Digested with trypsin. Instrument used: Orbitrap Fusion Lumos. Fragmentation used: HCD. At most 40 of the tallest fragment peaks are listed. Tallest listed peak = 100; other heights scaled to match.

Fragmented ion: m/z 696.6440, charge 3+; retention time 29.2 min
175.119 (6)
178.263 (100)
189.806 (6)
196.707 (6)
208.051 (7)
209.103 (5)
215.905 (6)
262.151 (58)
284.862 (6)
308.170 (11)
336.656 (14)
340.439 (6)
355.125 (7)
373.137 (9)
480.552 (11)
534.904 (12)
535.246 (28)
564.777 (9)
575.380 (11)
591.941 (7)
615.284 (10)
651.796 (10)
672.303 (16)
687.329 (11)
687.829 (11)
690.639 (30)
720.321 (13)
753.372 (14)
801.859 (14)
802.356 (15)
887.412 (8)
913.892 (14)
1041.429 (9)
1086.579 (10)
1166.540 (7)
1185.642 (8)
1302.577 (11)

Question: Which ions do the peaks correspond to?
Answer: 175.12 [y1], 262.15 [y2], 535.25 [y5], 672.30 [y6], 336.66 [y6^2], 564.78 [y11^2], 1302.58 [y12], 651.80 [y12^2], 720.32 [y13^2], 801.86 [y14^2], 615.28 [y17^3], 373.14 [b4], 913.89 [b17^2], 355.13 [b4-18], 690.64 [precursor-18^3], 209.10 [internal AH], 802.36 [y14^2 iso1]

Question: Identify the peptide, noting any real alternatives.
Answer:
  EDAGIYHC(pam)VATNAHGTDSR | 0.85